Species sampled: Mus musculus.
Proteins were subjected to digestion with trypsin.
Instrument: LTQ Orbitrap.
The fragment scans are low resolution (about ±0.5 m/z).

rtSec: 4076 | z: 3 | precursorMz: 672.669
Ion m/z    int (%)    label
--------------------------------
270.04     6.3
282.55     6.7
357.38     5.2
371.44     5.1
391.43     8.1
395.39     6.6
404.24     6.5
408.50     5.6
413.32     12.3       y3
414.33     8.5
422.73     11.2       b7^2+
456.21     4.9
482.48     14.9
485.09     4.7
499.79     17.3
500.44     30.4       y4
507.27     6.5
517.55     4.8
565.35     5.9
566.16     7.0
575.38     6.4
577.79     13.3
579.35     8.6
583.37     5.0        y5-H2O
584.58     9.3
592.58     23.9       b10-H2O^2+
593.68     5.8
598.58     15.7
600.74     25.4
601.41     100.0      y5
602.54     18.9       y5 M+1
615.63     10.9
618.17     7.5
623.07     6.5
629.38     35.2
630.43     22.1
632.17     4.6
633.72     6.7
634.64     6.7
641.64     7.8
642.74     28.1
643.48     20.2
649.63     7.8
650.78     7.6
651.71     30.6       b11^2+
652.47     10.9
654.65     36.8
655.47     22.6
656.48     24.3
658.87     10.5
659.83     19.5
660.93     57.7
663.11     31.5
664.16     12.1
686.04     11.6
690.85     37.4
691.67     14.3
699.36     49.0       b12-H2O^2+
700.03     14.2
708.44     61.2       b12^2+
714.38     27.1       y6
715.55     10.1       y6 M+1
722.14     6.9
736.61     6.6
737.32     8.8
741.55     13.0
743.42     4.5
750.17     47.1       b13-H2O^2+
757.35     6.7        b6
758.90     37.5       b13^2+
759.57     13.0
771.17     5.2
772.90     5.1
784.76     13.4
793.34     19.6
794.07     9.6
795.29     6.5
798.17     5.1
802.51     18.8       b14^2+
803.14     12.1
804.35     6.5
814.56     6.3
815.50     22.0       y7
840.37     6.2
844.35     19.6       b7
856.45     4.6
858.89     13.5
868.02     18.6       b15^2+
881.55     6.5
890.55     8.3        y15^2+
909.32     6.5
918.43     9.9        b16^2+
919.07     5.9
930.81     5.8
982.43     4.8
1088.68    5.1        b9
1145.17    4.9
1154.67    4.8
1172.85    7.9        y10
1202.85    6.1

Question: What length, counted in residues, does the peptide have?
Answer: Number of residues: 17.

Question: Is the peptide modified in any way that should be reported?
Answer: Yes. Modification(s): a heavy SILAC label on R17.

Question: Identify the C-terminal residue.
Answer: Arginine, symbol R.

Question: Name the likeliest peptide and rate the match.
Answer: VHYENNSPFLTITSMTR[+6.0201]
Est. probability: 99%

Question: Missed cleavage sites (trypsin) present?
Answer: No site was missed.

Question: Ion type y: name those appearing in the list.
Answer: y3, y4, y5, y6, y7, y10 and y15.